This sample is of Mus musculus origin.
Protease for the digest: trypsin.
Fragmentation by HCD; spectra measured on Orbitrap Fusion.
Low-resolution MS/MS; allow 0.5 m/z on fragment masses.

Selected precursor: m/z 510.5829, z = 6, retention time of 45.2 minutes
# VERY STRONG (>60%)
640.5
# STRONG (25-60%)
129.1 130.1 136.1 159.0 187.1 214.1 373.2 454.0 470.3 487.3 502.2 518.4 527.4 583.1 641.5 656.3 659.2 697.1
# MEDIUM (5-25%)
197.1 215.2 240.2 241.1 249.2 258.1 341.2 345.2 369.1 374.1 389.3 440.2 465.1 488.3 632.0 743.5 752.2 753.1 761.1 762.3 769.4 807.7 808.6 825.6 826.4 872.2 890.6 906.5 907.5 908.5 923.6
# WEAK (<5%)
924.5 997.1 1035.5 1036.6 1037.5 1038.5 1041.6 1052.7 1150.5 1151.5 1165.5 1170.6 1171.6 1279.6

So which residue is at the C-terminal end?
K, lysine.

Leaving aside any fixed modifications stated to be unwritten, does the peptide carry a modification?
Nope.

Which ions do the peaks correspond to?
y3 +HRK = 440.2 | y4 +S = 527.4 | y5 +E = 656.3 | y6 +L = 769.4 | y7 +H = 906.5 | y7++ = 454.0 | y8 +E = 1035.5 | y8++ = 518.4 | y9++ +E = 583.1 | y10 +D = 1279.6 | y10++ = 640.5 | y11++ +L = 697.1 | y13++ +EQ = 825.6 | y16++ +TIE = 997.1 | b2 +WW = 373.2 | b2++ = 187.1 | b3 +N = 487.3 | b5++ +PP = 341.2 | y1-H2O = 129.1 | y1-NH3 = 130.1 | b9-NH3 = 1150.5 | a2 = 345.2 | y12++ or b12-H2O++ = 761.1 | imm(W) = 159.0 | y8 isotope = 1036.6

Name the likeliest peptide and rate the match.
  WWNPPQEKTIEEQLDEEHLESHRK | 0.99

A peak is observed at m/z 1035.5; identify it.
That's y8 at m/z 1035.5, in other words the last 8 residues (EHLESHRK), charge 1+.

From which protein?
PALM2-AKAP2 fusion protein (Pakap, O54931), residues 437 to 460.

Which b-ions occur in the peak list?
b2, b3 and b5.